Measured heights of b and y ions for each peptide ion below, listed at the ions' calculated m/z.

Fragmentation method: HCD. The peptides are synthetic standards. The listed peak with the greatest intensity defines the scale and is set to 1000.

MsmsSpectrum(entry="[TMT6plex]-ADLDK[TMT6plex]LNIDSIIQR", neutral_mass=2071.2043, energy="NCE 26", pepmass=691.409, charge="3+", mz=np.array([175.1190, 416.2343, 616.3777, 644.3453, 714.9404, 728.9242, 772.4539, 828.9959, 885.5243, 949.5536, 958.5316]), I=np.array([143, 286, 571, 428, 714, 1000, 143, 428, 143, 143, 571]), assignment=["y1+", "b2+", "y5+", "b4+", "y10++", "b9++", "y11++", "y12++", "b12++", "b13++", "y8+"])

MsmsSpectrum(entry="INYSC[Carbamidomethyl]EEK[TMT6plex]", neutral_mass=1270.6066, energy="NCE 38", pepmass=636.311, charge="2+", mz=np.array([228.1343, 376.2757, 391.1976, 397.6994, 441.2154, 478.2296, 505.3183, 522.7471, 634.3609, 794.3916, 881.4236, 1044.4869, 1158.5299]), I=np.array([1000, 610, 110, 120, 20, 20, 640, 10, 500, 440, 580, 170, 30]), assignment=["b2+", "y1+", "b3+", "y4++", "y5++", "b4+", "y2+", "y6++", "y3+", "y4+", "y5+", "y6+", "y7+"])

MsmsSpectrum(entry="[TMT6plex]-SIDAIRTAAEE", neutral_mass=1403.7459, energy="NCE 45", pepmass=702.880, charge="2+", mz=np.array([148.0604, 277.1030, 317.2022, 348.1401, 419.1772, 430.2863, 443.2714, 493.7953, 520.2249, 529.3138, 545.3132, 564.8323, 616.3503, 629.3536, 676.3260, 729.4344, 789.4101, 860.4472, 975.4742, 1088.5582]), I=np.array([130, 40, 490, 30, 10, 150, 120, 30, 10, 40, 1000, 30, 890, 50, 50, 270, 40, 400, 60, 40]), assignment=["y1+", "y2+", "b1+", "y3+", "y4+", "b2+", "b6++", "b7++", "y5+", "b8++", "b3+", "b9++", "b4+", "b10++", "y6+", "b5+", "y7+", "y8+", "y9+", "y10+"])

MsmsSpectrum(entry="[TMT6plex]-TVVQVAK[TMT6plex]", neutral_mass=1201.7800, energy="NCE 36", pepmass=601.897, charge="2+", mz=np.array([331.2179, 376.2757, 430.2863, 447.3128, 529.3547, 546.3813, 657.4133, 674.4398, 756.4817, 773.5082, 827.5188, 872.5767]), I=np.array([720, 1000, 710, 480, 670, 580, 860, 660, 250, 670, 510, 220]), assignment=["b1+", "y1+", "b2+", "y2+", "b3+", "y3+", "b4+", "y4+", "b5+", "y5+", "b6+", "y6+"])

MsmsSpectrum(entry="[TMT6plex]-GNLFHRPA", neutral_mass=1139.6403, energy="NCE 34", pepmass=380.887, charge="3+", mz=np.array([187.1077, 240.6375, 287.1917, 314.1717, 343.2088, 401.2346, 480.2677, 514.3187, 627.3362, 661.3871]), I=np.array([90, 170, 130, 30, 170, 1000, 610, 390, 150, 50]), assignment=["y2+", "y4++", "b1+", "y5++", "y3+", "b2+", "y4+", "b3+", "y5+", "b4+"])

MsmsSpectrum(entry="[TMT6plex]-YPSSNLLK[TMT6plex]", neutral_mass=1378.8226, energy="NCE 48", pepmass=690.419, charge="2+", mz=np.array([376.2757, 393.2336, 489.3598, 490.2863, 577.3184, 602.4438, 664.3503, 716.4868, 778.3933, 803.5188, 890.5508, 891.4774, 987.6036]), I=np.array([990, 1000, 480, 50, 80, 140, 100, 60, 200, 70, 60, 40, 120]), assignment=["y1+", "b1+", "y2+", "b2+", "b3+", "y3+", "b4+", "y4+", "b5+", "y5+", "y6+", "b6+", "y7+"])

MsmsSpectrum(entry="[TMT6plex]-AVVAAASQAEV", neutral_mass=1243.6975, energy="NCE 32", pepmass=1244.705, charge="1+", mz=np.array([301.2073, 400.2757, 499.3441, 570.3813, 641.4184, 712.4555, 799.4875, 927.5461, 998.5832, 1127.6259]), I=np.array([270, 660, 760, 880, 1000, 760, 340, 260, 260, 280]), assignment=["b1+", "b2+", "b3+", "b4+", "b5+", "b6+", "b7+", "b8+", "b9+", "b10+"])